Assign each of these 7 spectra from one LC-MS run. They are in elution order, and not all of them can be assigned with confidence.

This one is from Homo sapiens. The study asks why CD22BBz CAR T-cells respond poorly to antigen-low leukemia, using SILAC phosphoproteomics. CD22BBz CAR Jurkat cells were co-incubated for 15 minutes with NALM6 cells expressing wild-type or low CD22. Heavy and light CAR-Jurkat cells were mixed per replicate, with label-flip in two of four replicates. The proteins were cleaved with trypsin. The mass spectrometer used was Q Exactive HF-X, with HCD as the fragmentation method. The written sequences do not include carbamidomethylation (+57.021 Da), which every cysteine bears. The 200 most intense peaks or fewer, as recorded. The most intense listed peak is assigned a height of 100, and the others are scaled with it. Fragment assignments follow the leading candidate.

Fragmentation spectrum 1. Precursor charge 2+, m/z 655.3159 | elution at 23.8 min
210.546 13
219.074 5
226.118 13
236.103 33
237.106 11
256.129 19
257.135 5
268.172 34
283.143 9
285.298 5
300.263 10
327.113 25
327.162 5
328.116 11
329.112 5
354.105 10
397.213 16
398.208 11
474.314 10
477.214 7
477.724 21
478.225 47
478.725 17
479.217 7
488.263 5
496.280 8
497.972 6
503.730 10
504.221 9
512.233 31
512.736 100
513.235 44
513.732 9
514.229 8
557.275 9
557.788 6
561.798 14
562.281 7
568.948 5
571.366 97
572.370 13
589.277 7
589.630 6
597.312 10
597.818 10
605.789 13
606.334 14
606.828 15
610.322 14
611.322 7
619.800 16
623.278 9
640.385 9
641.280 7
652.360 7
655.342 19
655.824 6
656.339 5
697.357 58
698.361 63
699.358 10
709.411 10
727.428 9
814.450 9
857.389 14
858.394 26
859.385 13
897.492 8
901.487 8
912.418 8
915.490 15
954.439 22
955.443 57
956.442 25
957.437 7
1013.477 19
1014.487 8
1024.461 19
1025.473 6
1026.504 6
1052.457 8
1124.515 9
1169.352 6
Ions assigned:
- b4, 398.208
- y4, 474.314
- y5, 571.366
- y5 M+1, 572.370
- precursor-H3PO4^2+, 606.334
- y11^2+, 619.800
- y6-H3PO4, 640.385
- y7-H3PO4, 727.428
- y8-H3PO4, 814.450
- y8, 912.418
- y9-H3PO4, 915.490
- y9, 1013.477
- y9 M+1, 1014.487
- y10-NH3, 1124.515
Putative peptide: APQTSSS(ph)PPPVR(+6)
Chance of being right: 0.65
Close rivals: APQTSS(ph)SPPPVR(+6) 0.10; APQTS(ph)SSPPPVR(+6) 0.05
The fragments leave the site open.

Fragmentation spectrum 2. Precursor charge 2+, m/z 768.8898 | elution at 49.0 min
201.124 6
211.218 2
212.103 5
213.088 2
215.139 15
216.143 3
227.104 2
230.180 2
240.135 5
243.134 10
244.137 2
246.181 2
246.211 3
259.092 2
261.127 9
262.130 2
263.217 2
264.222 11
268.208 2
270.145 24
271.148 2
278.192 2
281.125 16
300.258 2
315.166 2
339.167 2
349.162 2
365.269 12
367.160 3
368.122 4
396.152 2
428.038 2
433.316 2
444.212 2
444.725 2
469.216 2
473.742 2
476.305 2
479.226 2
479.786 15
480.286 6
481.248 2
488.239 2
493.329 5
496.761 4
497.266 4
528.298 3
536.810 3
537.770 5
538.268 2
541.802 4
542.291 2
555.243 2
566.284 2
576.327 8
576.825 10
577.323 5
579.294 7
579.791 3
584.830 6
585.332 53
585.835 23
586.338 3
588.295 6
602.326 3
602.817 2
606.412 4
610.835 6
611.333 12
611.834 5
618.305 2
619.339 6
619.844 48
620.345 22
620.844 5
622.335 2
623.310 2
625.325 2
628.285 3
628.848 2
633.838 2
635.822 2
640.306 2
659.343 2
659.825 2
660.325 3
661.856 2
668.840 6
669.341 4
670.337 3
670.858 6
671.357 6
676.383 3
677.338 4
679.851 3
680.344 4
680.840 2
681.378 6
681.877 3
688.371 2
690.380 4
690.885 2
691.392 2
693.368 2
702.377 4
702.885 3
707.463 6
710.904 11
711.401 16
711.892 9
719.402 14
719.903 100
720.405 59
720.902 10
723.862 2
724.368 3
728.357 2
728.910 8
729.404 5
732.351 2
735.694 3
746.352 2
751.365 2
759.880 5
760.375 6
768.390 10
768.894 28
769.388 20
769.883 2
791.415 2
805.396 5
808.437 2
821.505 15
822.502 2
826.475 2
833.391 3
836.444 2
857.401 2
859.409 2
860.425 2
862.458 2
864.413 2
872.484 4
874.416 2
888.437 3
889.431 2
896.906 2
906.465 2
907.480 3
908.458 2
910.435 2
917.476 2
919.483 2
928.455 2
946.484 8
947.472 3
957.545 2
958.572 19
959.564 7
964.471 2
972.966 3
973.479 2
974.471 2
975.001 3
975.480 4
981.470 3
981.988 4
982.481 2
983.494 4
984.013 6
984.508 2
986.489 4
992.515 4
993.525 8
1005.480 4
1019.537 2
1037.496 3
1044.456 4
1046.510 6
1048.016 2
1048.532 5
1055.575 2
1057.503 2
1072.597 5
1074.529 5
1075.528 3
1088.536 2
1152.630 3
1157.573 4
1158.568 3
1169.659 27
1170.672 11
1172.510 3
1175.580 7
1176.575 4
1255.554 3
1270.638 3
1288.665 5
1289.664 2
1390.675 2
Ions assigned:
- b2, 201.124
- internal PN, 212.103
- internal TL, 215.139
- internal TL M+1, 216.143
- y2-H2O, 246.211
- y2, 264.222
- b3-H3PO4, 270.145
- b3-H3PO4 M+1, 271.148
- internal PNH, 349.162
- y3, 365.269
- b3, 368.122
- b9-H3PO4^2+, 473.742
- y4-NH3, 476.305
- y8^2+, 479.786
- y8^2+ M+1, 480.286
- y4, 493.329
- y9-NH3^2+, 528.298
- y9^2+, 536.810
- b10-H3PO4^2+, 537.770
- b10-H3PO4^2+ M+1, 538.268
- y10-H2O^2+, 576.327
- y10-NH3^2+, 576.825
- y10-NH3^2+ M+1, 577.323
- y10^2+, 585.332
- y10^2+ M+1, 585.835
- y10^2+ M+2, 586.338
- b11-H3PO4^2+, 588.295
- y5, 606.412
- b6-H3PO4, 618.305
- y11-H3PO4^2+, 619.844
- y11-H3PO4^2+ M+1, 620.345
- y11-H3PO4^2+ M+2, 620.844
- b11-H2O^2+, 628.285
- y11-H2O^2+, 659.825
- y11-NH3^2+, 660.325
- y11^2+, 668.840
- y11^2+ M+1, 669.341
- y12-H3PO4^2+, 676.383
- internal PNHNTL, 677.338
- y6, 707.463
- precursor-H3PO4^2+, 719.903
- precursor-H3PO4^2+ M+1, 720.405
- precursor-H3PO4^2+ M+2, 720.902
- b7-H3PO4, 732.351
- precursor-H2O^2+, 759.880
- precursor-NH3^2+, 760.375
- precursor^2+, 768.894
- y7, 821.505
- y7 M+1, 822.502
- b8-H3PO4, 833.391
- b9-H3PO4, 946.484
- y8, 958.572
- b9, 1044.456
- y9-NH3, 1055.575
- y9, 1072.597
- b10-H3PO4, 1074.529
- b10-H3PO4 M+1, 1075.528
- y10-NH3, 1152.630
- y10, 1169.659
- y10 M+1, 1170.672
- b10, 1172.510
- b11-H3PO4, 1175.580
- b11-H3PO4 M+1, 1176.575
- b11-H2O, 1255.554
- b12-H3PO4, 1288.665
- b12-H3PO4 M+1, 1289.664
Putative peptide: SLS(ph)PNHNTLQTLK(+4)
Chance of being right: 0.99

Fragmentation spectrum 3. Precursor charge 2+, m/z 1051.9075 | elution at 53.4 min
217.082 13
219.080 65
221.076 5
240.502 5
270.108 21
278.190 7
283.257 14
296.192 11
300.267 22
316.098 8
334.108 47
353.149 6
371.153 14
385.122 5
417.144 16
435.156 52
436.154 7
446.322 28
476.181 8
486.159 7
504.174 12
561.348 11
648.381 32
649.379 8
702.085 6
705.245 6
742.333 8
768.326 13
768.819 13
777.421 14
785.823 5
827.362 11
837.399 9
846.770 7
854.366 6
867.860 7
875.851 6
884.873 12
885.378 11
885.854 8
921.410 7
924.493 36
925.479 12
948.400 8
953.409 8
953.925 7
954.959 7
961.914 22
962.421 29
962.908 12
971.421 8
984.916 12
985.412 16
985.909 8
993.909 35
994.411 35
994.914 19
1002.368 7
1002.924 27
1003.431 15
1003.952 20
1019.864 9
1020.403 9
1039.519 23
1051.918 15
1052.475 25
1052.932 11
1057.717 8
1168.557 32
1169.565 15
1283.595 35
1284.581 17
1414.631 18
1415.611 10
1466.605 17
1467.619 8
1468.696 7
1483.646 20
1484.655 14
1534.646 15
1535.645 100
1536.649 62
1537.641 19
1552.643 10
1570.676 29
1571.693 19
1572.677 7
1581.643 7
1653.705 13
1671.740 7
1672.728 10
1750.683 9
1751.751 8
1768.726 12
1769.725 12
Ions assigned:
- internal DT, 217.082
- b2, 219.080
- b3-CH4SO, 270.108
- y2, 283.257
- internal YK(+4), 296.192
- b3-H2O, 316.098
- b3, 334.108
- b4-H2O, 417.144
- b4, 435.156
- y3, 446.322
- b5-H2O, 504.174
- y4, 561.348
- y5, 648.381
- y5 M+1, 649.379
- y12-H3PO4^2+, 742.333
- y6, 777.421
- y7, 924.493
- precursor-H3PO4^2+, 1002.924
- precursor-H3PO4^2+ M+1, 1003.431
- y8, 1039.519
- y9, 1168.557
- y9 M+1, 1169.565
- y10, 1283.595
- y11, 1414.631
- y12-H3PO4, 1483.646
- y12-H3PO4 M+1, 1484.655
- y13-H3PO4, 1570.676
- y13-H3PO4 M+1, 1571.693
- y12, 1581.643
- y14-H3PO4, 1671.740
Putative peptide: M(ox)ADTSS(ph)MDEDFESDYK(+4)K(+4)
Chance of being right: 0.95

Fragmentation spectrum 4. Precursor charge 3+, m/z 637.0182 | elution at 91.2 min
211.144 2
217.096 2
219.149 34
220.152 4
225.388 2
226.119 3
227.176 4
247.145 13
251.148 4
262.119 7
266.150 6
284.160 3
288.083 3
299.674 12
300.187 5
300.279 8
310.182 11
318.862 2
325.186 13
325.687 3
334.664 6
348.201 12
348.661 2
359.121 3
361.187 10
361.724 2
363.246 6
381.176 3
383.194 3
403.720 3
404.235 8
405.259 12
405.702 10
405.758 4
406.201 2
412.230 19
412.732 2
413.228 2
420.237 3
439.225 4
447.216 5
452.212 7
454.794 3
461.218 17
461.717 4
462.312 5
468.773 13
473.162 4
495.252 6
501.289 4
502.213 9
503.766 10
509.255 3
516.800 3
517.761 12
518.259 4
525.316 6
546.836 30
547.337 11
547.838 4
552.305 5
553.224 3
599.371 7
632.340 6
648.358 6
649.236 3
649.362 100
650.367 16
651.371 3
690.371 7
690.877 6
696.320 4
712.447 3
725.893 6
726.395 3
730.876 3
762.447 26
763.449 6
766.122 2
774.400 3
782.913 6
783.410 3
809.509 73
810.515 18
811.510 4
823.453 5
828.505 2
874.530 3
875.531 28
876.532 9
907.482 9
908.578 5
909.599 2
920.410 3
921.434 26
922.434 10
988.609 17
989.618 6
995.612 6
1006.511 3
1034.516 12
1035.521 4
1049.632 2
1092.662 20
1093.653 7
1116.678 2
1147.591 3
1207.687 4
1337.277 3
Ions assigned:
- internal LP, 211.144
- internal PQ, 226.119
- internal IL, 227.176
- b5-H3PO4^2+, 251.148
- b6-H3PO4^2+, 299.674
- y2, 310.182
- y5^2+, 325.186
- y5^2+ M+1, 325.687
- b7-H3PO4^2+, 348.201
- b6^2+, 348.661
- b4-H3PO4, 404.235
- b8-H3PO4^2+, 412.230
- b8-H3PO4^2+ M+1, 412.732
- y3, 439.225
- b8-H2O^2+, 452.212
- b8^2+, 461.218
- b8^2+ M+1, 461.717
- b9-H3PO4^2+, 468.773
- b5-H3PO4, 501.289
- b4, 502.213
- b9^2+, 517.761
- b9^2+ M+1, 518.259
- b10-H3PO4^2+, 525.316
- y4, 552.305
- y5-NH3, 632.340
- y5, 649.362
- y5 M+1, 650.367
- y5 M+2, 651.371
- b6, 696.320
- y6, 762.447
- y6 M+1, 763.449
- b8-H3PO4, 823.453
- y7, 875.531
- y7 M+1, 876.532
- b8, 921.434
- b8 M+1, 922.434
- y8, 988.609
- y8 M+1, 989.618
- b9, 1034.516
- b9 M+1, 1035.521
- b10-H3PO4, 1049.632
- y9, 1116.678
- b10, 1147.591
Putative peptide: GTR(+6)T(ph)PPPQILLPLEER(+6)
Chance of being right: 0.75
Close rivals: GT(ph)R(+6)TPPPQILLPLEER(+6) 0.25
The fragments leave the site open.

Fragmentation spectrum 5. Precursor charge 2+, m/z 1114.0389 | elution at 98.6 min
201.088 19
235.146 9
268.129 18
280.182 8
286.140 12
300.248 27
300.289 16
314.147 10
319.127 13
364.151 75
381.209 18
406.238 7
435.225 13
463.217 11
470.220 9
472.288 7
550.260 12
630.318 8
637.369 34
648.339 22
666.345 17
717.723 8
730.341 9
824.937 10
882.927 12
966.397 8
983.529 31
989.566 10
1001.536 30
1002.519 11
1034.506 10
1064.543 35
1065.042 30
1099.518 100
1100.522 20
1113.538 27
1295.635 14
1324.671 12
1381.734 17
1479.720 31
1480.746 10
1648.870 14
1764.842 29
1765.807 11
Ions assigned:
- b2, 201.088
- internal PST-H2O, 268.129
- internal PST, 286.140
- y3, 314.147
- b3, 364.151
- internal PSPV, 381.209
- a4, 435.225
- b4, 463.217
- internal PSTPS, 470.220
- y10^2+, 550.260
- y6, 637.369
- b7-H2O, 730.341
- y17^2+, 882.927
- y10-H3PO4, 1001.536
- y10, 1099.518
- y10 M+1, 1100.522
- y12, 1295.635
- y14-H3PO4, 1381.734
- y14, 1479.720
- y17, 1764.842
Putative peptide: AEYVPSTPSPVPPST(ph)PLLSAH
Chance of being right: 0.65
Close rivals: AEYVPSTPSPVPPS(ph)TPLLSAH 0.25
The fragments leave the site open.

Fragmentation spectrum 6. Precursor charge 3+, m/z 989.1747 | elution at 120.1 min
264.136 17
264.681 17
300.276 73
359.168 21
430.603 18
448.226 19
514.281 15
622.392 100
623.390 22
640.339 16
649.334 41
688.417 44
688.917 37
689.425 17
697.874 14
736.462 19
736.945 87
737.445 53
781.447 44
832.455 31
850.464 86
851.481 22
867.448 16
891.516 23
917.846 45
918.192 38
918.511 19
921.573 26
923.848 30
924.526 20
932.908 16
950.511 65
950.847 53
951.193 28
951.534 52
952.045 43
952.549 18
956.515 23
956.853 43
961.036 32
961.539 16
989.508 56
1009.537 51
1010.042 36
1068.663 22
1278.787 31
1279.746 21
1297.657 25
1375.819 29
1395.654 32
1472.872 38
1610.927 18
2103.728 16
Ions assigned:
- y6, 622.392
- y6 M+1, 623.390
- b5, 649.334
- y13^2+, 688.417
- y13^2+ M+1, 688.917
- y14^2+, 736.945
- y14^2+ M+1, 737.445
- b6, 781.447
- b7-H3PO4, 850.464
- y9, 921.573
- precursor-H3PO4^3+, 956.515
- precursor-H3PO4^3+ M+1, 956.853
- y19^2+, 1009.537
- y19^2+ M+1, 1010.042
- y12, 1278.787
- y13, 1375.819
- b12-H3PO4, 1395.654
- y14, 1472.872
Putative peptide: IR(+6)EEDK(+4)S(ph)PPPSS(ph)PPPLFSVIPGGFIK(+4)
Chance of being right: 0.70
Close rivals: IR(+6)EEDK(+4)S(ph)PPPS(ph)SPPPLFSVIPGGFIK(+4) 0.20
The fragments leave the site open.

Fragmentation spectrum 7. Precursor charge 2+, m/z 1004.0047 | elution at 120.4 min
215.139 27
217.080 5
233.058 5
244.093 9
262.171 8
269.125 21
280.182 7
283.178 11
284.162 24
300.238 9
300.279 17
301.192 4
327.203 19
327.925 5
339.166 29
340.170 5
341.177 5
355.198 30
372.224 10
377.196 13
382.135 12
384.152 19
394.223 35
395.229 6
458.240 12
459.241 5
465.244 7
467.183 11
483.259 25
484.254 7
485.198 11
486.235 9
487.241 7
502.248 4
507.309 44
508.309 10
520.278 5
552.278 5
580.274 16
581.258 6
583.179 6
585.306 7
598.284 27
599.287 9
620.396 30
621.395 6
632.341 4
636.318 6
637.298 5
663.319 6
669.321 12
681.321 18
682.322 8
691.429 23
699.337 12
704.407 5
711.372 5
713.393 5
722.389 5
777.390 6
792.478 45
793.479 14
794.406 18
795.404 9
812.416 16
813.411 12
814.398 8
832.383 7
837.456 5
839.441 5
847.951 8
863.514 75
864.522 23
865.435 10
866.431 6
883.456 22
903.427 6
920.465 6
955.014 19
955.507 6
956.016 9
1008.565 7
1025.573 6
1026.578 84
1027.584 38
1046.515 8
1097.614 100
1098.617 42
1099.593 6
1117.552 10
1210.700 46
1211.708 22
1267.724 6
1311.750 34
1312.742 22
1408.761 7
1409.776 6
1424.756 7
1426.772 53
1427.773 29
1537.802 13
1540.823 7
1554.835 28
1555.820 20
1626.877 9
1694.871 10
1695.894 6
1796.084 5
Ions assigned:
- b2, 215.139
- internal DT, 217.080
- internal QD, 244.093
- y2-H2O, 262.171
- y2, 280.182
- b3-H3PO4, 284.162
- b4-H3PO4, 355.198
- y3-NH3, 377.196
- b3, 382.135
- y3, 394.223
- y3 M+1, 395.229
- b5-H3PO4, 483.259
- y4, 507.309
- y4 M+1, 508.309
- b6-H3PO4, 598.284
- b6-H3PO4 M+1, 599.287
- y5, 620.396
- y5 M+1, 621.395
- y6, 691.429
- b7-H3PO4, 699.337
- y7, 792.478
- y7 M+1, 793.479
- b8-H3PO4, 812.416
- y16-H3PO4^2+, 847.951
- y8, 863.514
- y8 M+1, 864.522
- b9-H3PO4, 883.456
- precursor-H3PO4^2+, 955.014
- precursor-H3PO4^2+ M+1, 955.507
- precursor-H3PO4^2+ M+2, 956.016
- y9-H2O, 1008.565
- y9, 1026.578
- y9 M+1, 1027.584
- b10-H3PO4, 1046.515
- y10, 1097.614
- y10 M+1, 1098.617
- b11-H3PO4, 1117.552
- y11, 1210.700
- y11 M+1, 1211.708
- y12, 1311.750
- y12 M+1, 1312.742
- y13-H2O, 1408.761
- y13-H2O M+1, 1409.776
- y13, 1426.772
- y13 M+1, 1427.773
- y14-NH3, 1537.802
- y14, 1554.835
Putative peptide: TIS(ph)AQDTLAYATALLNEK(+4)
Chance of being right: 0.99